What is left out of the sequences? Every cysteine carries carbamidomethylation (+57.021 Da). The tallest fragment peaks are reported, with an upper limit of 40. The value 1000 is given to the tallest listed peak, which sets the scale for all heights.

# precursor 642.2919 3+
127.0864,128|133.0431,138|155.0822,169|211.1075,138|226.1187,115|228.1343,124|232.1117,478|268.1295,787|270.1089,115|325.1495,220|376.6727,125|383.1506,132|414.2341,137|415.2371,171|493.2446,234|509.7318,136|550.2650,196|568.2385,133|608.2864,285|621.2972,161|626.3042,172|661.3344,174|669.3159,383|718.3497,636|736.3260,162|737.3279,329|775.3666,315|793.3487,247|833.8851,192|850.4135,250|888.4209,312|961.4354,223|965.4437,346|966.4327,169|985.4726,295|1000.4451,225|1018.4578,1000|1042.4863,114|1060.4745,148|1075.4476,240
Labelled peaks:
608.2864,y6
737.3279,y7
850.4135,y8
965.4437,y9
1075.4476,b10
133.0431,immonium C(cam)
Peptide: LPMGSQCSVDLESTSGEK 0.60; alternatively other 0.40

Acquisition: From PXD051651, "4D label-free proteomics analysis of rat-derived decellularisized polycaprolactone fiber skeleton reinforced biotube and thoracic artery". Species sampled: Rattus norvegicus. Decellularized scaffolds trypsin-digested; peptides separated on EASY-nLC 1000 nano-UHPLC, NSI ionization, analysed label-free (4D) on Orbitrap Exploris 480. The sample: material: decellularized polycaprolactone fiber reinforced biotube. The sample was digested using trypsin. Fragment ions were generated by HCD.